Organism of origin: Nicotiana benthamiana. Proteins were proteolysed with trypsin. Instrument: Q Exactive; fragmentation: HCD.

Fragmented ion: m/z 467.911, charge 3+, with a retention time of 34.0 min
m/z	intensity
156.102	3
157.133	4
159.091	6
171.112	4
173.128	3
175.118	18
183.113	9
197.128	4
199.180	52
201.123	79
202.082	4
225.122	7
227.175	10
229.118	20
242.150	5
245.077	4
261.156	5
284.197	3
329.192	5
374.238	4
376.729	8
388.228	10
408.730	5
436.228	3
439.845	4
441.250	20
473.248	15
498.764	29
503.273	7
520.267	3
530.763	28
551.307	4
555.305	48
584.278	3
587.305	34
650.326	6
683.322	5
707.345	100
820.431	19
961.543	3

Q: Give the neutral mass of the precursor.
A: 1400.711 Da, i.e. (m/z − 1.00728) × 3.

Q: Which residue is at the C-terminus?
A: Arginine (R)

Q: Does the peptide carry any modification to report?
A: Yes - oxidation on M8.

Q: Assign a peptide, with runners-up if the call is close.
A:
1) DLLDEALM(+15.99)RPGR (confident, 99%)

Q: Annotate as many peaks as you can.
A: 201.123 a(2), 555.305 y(10)-CH4SO++, 587.305 y(10)++, 498.764 y(9)-CH4SO++, 530.763 y(9)++, 441.250 y(8)-CH4SO++, 229.118 b(2), 175.118 y(1), 473.248 y(8)++, 376.729 y(7)-CH4SO++, 408.730 y(7)++, 329.192 y(3)
Probable second peptide in the scan: IIGFDNVR (2+, m/z 467.26): 227.175 b(2), 284.197 b(3), 388.228 y(3), 650.326 y(5), 707.345 y(6), 820.431 y(7)